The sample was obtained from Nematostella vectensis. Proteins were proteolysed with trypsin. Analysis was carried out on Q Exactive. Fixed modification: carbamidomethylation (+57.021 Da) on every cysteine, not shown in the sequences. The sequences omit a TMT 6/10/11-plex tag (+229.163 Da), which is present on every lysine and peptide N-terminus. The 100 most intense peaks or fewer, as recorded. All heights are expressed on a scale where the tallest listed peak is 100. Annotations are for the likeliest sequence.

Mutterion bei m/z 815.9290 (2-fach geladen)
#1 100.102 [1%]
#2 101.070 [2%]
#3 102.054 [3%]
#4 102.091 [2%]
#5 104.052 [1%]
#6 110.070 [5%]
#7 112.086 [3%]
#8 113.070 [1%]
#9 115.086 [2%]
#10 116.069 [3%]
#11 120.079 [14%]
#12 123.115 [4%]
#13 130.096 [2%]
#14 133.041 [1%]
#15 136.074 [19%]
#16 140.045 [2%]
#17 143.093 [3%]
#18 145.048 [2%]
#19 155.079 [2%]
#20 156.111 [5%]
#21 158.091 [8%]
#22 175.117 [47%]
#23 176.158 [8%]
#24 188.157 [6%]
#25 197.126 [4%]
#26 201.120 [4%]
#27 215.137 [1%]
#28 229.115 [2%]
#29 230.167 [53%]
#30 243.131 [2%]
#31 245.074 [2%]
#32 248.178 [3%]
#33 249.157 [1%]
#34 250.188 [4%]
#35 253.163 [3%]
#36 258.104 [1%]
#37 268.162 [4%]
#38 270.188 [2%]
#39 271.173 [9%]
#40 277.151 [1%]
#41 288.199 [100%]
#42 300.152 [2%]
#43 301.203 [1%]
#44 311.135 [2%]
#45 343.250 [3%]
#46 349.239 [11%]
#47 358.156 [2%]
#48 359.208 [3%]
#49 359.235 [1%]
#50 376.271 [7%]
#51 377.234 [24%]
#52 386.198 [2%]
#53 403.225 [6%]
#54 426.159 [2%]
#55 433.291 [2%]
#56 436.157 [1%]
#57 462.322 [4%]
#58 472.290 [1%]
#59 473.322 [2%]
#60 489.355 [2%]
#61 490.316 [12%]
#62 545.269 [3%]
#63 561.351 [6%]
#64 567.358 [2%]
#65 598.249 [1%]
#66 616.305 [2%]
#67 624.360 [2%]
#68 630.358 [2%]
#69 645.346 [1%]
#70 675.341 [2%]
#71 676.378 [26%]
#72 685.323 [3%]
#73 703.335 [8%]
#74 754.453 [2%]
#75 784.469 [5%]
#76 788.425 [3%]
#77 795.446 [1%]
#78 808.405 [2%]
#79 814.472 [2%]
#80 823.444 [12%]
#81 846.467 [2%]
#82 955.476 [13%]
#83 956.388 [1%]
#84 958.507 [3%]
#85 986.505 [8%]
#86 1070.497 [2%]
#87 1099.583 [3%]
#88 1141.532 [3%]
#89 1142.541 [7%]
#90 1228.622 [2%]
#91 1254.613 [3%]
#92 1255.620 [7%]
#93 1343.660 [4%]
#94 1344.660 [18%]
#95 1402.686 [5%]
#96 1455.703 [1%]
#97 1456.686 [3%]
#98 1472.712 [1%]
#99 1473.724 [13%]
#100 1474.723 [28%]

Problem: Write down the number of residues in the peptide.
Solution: The peptide has 11 residues.

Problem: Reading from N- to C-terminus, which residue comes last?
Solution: Arginine, written R.

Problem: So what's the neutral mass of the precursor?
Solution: (m/z − 1.00728) × 2 = 1629.843 Da.

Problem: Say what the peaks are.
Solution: 175.117 -> y1 +R; 288.199 -> y2 +L; 403.225 -> y3 +D; 645.346 -> y5 +LE; 808.405 -> y6 +Y; 955.476 -> y7 +F; 1070.497 -> y8 +D; 1141.532 -> y9 +A; 1254.613 -> y10 +L; 377.234 -> b1 +F; 490.316 -> b2 +L; 561.351 -> b3 +A; 676.378 -> b4 +D; 823.444 -> b5 +F; 986.505 -> b6 +Y; 1099.583 -> b7 +L; 1228.622 -> b8 +E; 1343.660 -> b9 +D; 158.091 -> y1-NH3; 270.188 -> y2-H2O; 271.173 -> y2-NH3; 386.198 -> y3-NH3; 349.239 -> a1; 462.322 -> a2; 795.446 -> a5; 958.507 -> a6; 201.120 -> internal DL-CO; 215.137 -> internal LE-CO; 229.115 -> internal DL; 243.131 -> internal LE; 245.074 -> internal ED; 249.157 -> internal YL-CO; 277.151 -> internal YL; 300.152 -> internal LAD; 311.135 -> internal FY; 358.156 -> internal LED; 426.159 -> internal DFY; 102.054 -> imm(E); 112.086 -> imm(R-NH3); 120.079 -> imm(F); 136.074 -> imm(Y); 230.167 -> whole tag

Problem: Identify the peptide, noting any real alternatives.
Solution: FLADFYLEDLR
Conf.: almost certain

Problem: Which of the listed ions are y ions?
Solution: y1, y2, y3, y5, y6, y7, y8, y9 and y10.

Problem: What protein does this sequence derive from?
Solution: ZP domain-containing protein (NEMVEDRAFT_v1g211658, A7SFX2), residues 9 to 19.

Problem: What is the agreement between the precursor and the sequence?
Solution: Referenced to the computed m/z of 815.9376, the error is -10.5 ppm.